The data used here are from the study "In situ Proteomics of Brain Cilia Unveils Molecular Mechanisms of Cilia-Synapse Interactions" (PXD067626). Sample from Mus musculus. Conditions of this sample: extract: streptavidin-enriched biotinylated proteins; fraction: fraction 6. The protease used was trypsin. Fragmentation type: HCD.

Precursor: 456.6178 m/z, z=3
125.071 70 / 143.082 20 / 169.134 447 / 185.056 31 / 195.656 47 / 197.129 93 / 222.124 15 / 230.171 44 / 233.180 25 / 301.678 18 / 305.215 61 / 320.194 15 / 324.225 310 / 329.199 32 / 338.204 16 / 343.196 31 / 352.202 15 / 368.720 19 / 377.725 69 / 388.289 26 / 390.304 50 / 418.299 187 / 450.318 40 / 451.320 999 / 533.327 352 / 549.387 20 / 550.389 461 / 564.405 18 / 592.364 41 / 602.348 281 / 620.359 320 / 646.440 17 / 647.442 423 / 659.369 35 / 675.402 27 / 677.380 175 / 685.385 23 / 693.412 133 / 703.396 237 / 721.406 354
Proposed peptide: (+304.21)-IDSTPVK(+304.21) [secure, 99%]
Intensity explained: 85%; Backbone bonds with an ion: 6 of 6; Protein match: Ras-related protein Rab-1B (Rab1b, Q9D1G1); Location: 188-194; Precursor neutral mass: 1366.832 Da
Assignments: 169.134 is int(PV-28), 197.129 is int(PV), 305.215 is intact tag, 324.225 is y3^2, 390.304 is a1, 418.299 is b1, 451.320 is y1, 533.327 is b2, 550.389 is y2, 592.364 is a3, 602.348 is b3-18, 620.359 is b3, 647.442 is y3, 693.412 is a4, 703.396 is b4-18, 721.406 is b4